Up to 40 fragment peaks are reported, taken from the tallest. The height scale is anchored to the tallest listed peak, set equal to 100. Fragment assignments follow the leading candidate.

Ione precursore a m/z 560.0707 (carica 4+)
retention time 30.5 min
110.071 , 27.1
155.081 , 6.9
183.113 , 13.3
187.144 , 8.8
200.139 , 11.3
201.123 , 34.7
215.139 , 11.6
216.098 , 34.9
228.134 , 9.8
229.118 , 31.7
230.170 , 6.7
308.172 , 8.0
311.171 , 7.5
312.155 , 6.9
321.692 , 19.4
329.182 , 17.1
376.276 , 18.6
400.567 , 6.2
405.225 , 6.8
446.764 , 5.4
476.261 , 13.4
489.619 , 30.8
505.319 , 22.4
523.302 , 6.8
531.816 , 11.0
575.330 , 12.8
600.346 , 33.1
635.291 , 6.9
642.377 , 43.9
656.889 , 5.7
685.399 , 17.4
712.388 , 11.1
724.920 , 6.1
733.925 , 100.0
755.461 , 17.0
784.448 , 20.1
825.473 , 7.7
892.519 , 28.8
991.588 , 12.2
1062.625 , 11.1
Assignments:
ion	m/z
y1 +K[TMT6plex]	376.276
y2 +E	505.319
y3 +H	642.377
y3++	321.692
y4 +I	755.461
y5 +H	892.519
y5++	446.764
y6 +V	991.588
y7 +A	1062.625
y7++	531.816
y8++ +H	600.346
y8+++	400.567
y9++ +I	656.889
y10++ +G	685.399
y11++ +P	733.925
y11+++	489.619
y12++ +T	784.448
y12+++	523.302
b2 +LD	229.118
y11-H2O++	724.920
a2	201.123
internal-PG	155.081
internal-IT-CO	187.144
internal-NL-CO	200.139
internal-IT	215.139
internal-TN	216.098
internal-NL	228.134
internal-GIH	308.172
internal-ITN-H2O	311.171
internal-ITN	329.182
internal-PGIH	405.225
internal-PGIHA	476.261
internal-PGIHAV	575.330
immonium H	110.071
whole tag	230.170
Possible identities:
1. LDITNLTPGIHAVHIHEK[TMT6plex] (0.99)
PTMs: a TMT 6/10/11-plex tag on K18; Elemental formula: C98[13C]4H166N27[15N]O28; Precursor mass error: +0.3 ppm; Intensity explained: 94%; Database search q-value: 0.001; Protein: Superoxide dismutase family protein (EU348_19070, A0A411DS59); Location: 52-69; Observed mass: 2236.254 Da

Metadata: Sample from Chryseobacterium sp. P567. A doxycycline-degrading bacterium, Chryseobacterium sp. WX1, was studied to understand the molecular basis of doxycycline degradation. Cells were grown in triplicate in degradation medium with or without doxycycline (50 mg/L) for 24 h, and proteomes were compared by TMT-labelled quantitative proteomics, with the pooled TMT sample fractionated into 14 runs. Sample details: strain: WX1; material: cells; time: 24 h; medium: doxycycline degradation medium. The protein sample was treated with trypsin for digestion. Instrument and fragmentation method: Orbitrap Exploris 480, HCD.